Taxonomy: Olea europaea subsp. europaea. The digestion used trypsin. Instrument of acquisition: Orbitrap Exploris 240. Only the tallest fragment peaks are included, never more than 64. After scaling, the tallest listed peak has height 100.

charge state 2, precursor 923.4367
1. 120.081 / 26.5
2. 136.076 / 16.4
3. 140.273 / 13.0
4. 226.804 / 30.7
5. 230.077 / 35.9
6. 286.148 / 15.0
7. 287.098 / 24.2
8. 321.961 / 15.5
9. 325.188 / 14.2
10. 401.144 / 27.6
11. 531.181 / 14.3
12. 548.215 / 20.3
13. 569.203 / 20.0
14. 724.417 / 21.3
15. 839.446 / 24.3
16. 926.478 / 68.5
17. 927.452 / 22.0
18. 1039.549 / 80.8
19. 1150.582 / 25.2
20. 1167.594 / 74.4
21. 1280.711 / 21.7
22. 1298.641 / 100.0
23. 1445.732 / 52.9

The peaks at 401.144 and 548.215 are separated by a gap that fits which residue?
The two peaks differ by 147.071; this matches phenylalanine (F), residue mass 147.068.

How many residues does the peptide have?
It contains 16 residues.

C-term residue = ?
R, that is, arginine.

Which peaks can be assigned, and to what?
{"724.42": "y6", "839.45": "y7 +D", "926.48": "y8 +S", "1039.55": "y9 +L", "1298.64": "y11 +MQ", "1445.73": "y12 +F", "230.08": "b2 +ND", "287.10": "b3 +G", "401.14": "b4 +N", "548.22": "b5 +F", "1150.58": "y10-17", "531.18": "b5-17", "120.08": "imm. F"}

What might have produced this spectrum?
NDGNFMQLSDFLAFAR (confidence 99%)

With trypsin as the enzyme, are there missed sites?
No missed sites.

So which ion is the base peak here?
m/z 1298.641 is assigned as y11, that is, the last 11 residues (MQLSDFLAFAR), charge 1+.

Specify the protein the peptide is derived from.
glycerophosphodiester phosphodiesterase (OLEA9_A017022, A0A8S0Q674), residues 286 to 301.

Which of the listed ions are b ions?
b2, b3, b4 and b5.